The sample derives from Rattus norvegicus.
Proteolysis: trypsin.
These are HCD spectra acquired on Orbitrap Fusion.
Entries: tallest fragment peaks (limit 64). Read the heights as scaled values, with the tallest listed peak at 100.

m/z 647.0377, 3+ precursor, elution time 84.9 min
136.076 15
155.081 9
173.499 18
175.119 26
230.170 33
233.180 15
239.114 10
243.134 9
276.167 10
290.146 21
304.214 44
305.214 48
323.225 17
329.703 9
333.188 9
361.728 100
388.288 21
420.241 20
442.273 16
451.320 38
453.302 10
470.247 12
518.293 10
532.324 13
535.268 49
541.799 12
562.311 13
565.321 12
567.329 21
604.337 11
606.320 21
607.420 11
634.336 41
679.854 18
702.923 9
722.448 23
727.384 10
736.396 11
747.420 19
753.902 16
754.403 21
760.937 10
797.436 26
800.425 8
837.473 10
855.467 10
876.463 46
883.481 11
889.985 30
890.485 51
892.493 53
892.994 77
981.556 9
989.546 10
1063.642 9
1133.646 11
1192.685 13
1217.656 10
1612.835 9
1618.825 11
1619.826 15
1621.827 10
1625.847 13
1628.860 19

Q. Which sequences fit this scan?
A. (+304.21)-DDVLEILDDRK(+304.21)
Chance of being right: 0.99

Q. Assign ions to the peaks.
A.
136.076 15 ?
155.081 9 ?
173.499 18 ?
175.119 26 ?
230.170 33 ?
233.180 15 ?
239.114 10 ?
243.134 9 ?
276.167 10 ?
290.146 21 ?
304.214 44 y2^2+
305.214 48 whole tag
323.225 17 ?
329.703 9 ?
333.188 9 ?
361.728 100 y3^2+
388.288 21 ?
420.241 20 b1
442.273 16 ?
451.320 38 y1
453.302 10 ?
470.247 12 ?
518.293 10 ?
532.324 13 y6^2+
535.268 49 b2
541.799 12 ?
562.311 13 ?
565.321 12 ?
567.329 21 ?
604.337 11 ?
606.320 21 ?
607.420 11 y2
634.336 41 b3
679.854 18 ?
702.923 9 y9^2+
722.448 23 y3
727.384 10 ?
736.396 11 ?
747.420 19 b4
753.902 16 ?
754.403 21 ?
760.937 10 ?
797.436 26 ?
800.425 8 ?
837.473 10 y4
855.467 10 ?
876.463 46 b5
883.481 11 ?
889.985 30 ?
890.485 51 ?
892.493 53 ?
892.994 77 ?
981.556 9 ?
989.546 10 b6
1063.642 9 y6
1133.646 11 ?
1192.685 13 y7
1217.656 10 b8
1612.835 9 ?
1618.825 11 ?
1619.826 15 ?
1621.827 10 ?
1625.847 13 ?
1628.860 19 ?

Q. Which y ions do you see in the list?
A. y1, y2, y3, y4, y6, y7 and y9.